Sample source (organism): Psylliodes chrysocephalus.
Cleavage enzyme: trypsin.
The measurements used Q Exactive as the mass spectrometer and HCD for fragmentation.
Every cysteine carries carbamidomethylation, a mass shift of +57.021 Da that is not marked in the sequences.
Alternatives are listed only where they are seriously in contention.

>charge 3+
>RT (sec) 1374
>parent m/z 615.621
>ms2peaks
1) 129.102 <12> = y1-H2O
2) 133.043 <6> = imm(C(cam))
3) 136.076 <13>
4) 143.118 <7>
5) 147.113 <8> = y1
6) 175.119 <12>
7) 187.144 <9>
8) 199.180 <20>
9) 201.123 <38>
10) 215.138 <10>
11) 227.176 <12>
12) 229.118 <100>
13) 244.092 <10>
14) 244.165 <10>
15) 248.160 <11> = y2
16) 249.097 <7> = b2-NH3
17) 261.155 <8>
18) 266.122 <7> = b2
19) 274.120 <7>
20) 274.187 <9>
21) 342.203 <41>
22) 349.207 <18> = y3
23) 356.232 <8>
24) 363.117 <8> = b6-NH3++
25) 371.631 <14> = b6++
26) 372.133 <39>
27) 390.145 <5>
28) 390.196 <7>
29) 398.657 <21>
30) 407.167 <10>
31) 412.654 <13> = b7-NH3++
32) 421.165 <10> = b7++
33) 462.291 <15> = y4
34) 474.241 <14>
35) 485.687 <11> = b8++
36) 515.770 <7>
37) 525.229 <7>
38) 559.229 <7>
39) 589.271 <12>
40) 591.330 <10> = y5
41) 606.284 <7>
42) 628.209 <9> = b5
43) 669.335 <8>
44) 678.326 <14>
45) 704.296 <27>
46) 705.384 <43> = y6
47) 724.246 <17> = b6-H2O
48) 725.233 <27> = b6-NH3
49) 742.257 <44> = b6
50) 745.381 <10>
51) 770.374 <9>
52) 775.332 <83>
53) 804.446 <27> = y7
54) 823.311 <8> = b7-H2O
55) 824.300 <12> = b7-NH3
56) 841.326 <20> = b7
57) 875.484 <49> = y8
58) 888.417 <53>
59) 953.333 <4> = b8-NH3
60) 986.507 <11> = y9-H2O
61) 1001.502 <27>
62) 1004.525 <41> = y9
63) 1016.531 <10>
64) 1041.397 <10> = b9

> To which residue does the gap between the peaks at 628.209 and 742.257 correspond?
Here the gap is 114.048, a match for asparagine (N) with its residue mass of 114.043.

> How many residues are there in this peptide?
It has 16 residues.

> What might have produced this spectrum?
* QHSCDNVEAVNEITTK (99%)

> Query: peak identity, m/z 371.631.
The ion observed at m/z 371.631 is b6++. It represents the first 6 residues (QHSCDN), charge 2+.

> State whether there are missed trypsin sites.
No missed cleavages.